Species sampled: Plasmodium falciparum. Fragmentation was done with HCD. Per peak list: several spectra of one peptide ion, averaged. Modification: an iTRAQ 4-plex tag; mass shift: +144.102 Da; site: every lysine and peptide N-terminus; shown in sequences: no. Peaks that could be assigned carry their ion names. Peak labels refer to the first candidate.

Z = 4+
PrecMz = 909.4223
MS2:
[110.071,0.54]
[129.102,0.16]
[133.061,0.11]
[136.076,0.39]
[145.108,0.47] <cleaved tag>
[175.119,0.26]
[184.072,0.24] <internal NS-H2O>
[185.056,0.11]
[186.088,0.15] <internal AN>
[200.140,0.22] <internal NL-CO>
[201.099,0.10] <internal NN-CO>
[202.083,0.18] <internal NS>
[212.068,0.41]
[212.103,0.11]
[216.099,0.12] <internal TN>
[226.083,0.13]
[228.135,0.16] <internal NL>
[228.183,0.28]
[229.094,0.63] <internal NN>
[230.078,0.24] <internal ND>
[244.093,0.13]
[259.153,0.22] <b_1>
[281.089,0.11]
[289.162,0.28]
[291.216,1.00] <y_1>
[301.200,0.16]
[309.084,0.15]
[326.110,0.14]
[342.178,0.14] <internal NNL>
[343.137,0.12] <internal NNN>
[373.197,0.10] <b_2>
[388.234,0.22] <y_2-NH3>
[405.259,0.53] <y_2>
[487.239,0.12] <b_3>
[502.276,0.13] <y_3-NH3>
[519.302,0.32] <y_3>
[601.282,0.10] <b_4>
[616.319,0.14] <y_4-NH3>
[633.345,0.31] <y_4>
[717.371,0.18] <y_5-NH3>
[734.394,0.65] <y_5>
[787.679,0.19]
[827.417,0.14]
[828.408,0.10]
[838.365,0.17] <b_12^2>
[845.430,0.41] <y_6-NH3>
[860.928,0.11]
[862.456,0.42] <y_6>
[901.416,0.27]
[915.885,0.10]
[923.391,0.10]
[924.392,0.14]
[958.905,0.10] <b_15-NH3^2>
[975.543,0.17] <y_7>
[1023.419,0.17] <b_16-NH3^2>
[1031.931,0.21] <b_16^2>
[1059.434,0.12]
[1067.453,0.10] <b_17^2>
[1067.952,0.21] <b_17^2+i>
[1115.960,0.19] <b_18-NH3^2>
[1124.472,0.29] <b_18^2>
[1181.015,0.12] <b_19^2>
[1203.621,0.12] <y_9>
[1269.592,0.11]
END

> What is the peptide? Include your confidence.
NNNNDNNNDDKDGNSEANLANNLQTNNNK (prob. 99%)

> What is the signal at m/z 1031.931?
Peak m/z 1031.931 -> b_16^2: the first 16 residues (NNNNDNNNDDKDGNSE), charge 2+.

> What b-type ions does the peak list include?
b1, b2, b3, b4, b12, b16, b17, b18 and b19.

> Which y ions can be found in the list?
y1, y2, y3, y4, y5, y6, y7 and y9.